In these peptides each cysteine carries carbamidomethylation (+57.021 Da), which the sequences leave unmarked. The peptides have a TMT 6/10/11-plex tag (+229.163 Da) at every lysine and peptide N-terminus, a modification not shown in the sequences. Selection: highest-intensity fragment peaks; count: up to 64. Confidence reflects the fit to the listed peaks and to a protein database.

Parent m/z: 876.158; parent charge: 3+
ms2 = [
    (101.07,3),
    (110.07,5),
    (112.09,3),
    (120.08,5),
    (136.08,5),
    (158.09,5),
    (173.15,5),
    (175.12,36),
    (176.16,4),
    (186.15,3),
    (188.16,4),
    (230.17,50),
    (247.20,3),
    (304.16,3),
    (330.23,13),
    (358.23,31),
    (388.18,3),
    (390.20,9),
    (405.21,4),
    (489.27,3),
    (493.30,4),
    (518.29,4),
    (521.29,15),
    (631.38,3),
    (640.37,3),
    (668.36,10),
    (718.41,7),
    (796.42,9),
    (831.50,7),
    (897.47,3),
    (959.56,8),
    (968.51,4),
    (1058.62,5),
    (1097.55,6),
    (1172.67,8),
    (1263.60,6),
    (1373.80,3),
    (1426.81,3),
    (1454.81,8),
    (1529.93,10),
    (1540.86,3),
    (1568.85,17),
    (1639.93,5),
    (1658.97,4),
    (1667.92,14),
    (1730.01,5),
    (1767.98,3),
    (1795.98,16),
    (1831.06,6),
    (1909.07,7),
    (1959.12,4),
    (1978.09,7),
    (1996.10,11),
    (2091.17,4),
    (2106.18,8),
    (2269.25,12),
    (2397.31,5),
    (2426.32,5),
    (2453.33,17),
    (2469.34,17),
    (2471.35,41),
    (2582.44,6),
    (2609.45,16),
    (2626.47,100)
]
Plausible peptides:
1. QYFQTAEKNVQLSLLTER (99%)
Modifications: only the fixed ones
Share of listed intensity explained: 77%
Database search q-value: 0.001
Protein's organism: Homo sapiens
Precursor neutral mass: 2625.452 Da
Stretches of unproven order: none
Assigned peaks:
| m/z | ion |
|---|---|
| 175.12 | y1 |
| 304.16 | y2 |
| 405.21 | y3 |
| 518.29 | y4 |
| 631.38 | y5 |
| 718.41 | y6 |
| 831.50 | y7 |
| 959.56 | y8 |
| 1058.62 | y9 |
| 1172.67 | y10 |
| 1529.93 | y11 |
| 1658.97 | y12 |
| 1730.01 | y13 |
| 1831.06 | y14 |
| 1959.12 | y15 |
| 2106.18 | y16 |
| 2269.25 | y17 |
| 358.23 | b1 |
| 521.29 | b2 |
| 668.36 | b3 |
| 796.42 | b4 |
| 897.47 | b5 |
| 968.51 | b6 |
| 1097.55 | b7 |
| 1454.81 | b8 |
| 1568.85 | b9 |
| 1667.92 | b10 |
| 1795.98 | b11 |
| 1909.07 | b12 |
| 1996.10 | b13 |
| 158.09 | y1-NH3 |
| 388.18 | y3-NH3 |
| 1978.09 | b13-H2O |
| 2091.17 | b14-H2O |
| 330.23 | a1 |
| 493.30 | a2 |
| 640.37 | a3 |
| 1426.81 | a8 |
| 1540.86 | a9 |
| 1639.93 | a10 |
| 1767.98 | a11 |
| 2626.47 | prec |
| 101.07 | Imm-Q |
| 112.09 | Imm-R-NH3 |
| 120.08 | Imm-F |
| 136.08 | Imm-Y |
| 230.17 | intact tag |

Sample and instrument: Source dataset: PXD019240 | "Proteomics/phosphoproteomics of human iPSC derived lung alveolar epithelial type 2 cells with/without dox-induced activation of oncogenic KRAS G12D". The specimen is from Homo sapiens. Sample details: strain: iPSC line with NKX2-1 GFP and SFTPC tdTomato reporters; material: iPSC-derived alveolar epithelial type 2 cells; genotype: doxycycline-inducible KRAS G12D in AAVS1; extract: whole proteome; tmt mix: doxycycline vs vehicle. Digestion of the proteins employed trypsin. Data were collected on Q Exactive HF-X. Fragment peaks have been charge-reduced to 1+ wherever their charge could be determined.